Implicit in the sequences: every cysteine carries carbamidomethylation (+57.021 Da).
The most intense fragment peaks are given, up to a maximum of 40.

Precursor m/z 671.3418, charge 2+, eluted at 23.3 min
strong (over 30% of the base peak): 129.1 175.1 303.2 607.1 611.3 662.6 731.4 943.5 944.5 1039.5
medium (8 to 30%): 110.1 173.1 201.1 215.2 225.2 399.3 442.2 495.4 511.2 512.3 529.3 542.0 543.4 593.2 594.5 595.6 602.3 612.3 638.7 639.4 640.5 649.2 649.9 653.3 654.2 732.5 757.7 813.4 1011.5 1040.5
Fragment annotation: 607.1 [y10 2+], 662.6 [p-H2O 2+], 943.5 [y8], 303.2 [y2], 731.4 [y6], 611.3 [b5], 175.1 [y1], 944.5 [y8 M+1], 1039.5 [b9], 399.3 [b3], 813.4 [b7], 529.3 [y4], 512.3 [y4-NH3], 732.5 [y6 M+1], 215.2 [a2], 511.2 [y4-H2O or b9-H2O 2+], 1040.5 [b9 M+1], 612.3 [b5 M+1], 225.2 [b2-H2O]
Candidate sequences:
1) ELRPDTTPEQR (very high)
Molecular formula: C55H92N18O21
Matched intensity: 63%
Cleavages seen: 6 of 10
Source protein: Microtubule-associated protein (Map4, A0A0G2JFH2)
Species: Mus musculus
Precursor neutral mass: 1340.669 Da

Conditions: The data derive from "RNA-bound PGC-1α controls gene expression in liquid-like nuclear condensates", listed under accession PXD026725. Derived from Mus musculus. The digestion used trypsin. Expect fragment mass errors of up to 0.5 m/z.